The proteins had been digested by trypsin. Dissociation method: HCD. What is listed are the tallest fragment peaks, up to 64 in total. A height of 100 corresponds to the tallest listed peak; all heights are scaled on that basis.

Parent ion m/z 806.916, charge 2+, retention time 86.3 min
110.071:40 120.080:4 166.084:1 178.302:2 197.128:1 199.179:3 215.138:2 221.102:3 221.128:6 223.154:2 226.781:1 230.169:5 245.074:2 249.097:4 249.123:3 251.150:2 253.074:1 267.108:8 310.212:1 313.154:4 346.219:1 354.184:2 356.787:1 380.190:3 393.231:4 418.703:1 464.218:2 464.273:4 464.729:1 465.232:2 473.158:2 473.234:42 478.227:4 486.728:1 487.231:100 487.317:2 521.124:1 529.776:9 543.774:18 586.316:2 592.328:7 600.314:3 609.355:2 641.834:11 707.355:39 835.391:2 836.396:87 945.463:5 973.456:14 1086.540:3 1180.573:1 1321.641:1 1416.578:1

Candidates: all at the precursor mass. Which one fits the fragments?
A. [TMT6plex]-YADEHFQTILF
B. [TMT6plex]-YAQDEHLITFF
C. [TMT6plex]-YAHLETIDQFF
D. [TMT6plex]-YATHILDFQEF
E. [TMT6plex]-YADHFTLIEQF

Option B.

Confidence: secure
Fragment ions: imm H at 110.071, imm F at 120.080, y1 at 166.084, int(IT-H2O) at 197.128, int(IT) at 215.138, int(TF-CO) at 221.128, int(HL-CO) at 223.154, tag ion at 230.169, int(DE) at 245.074, int(EH-H2O) at 249.097, int(TF) at 249.123, int(HL) at 251.150, int(EH) at 267.108, y2 at 313.154, int(EHL) at 380.190, b1 at 393.231, b2 at 464.273, b6-H2O(2+) at 478.227, b6(2+) at 487.231, b7(2+) at 543.774, b3 at 592.328, b8(2+) at 600.314, b9-H2O(2+) at 641.834, b4 at 707.355, b5 at 836.396, a6 at 945.463, b6 at 973.456, b7 at 1086.540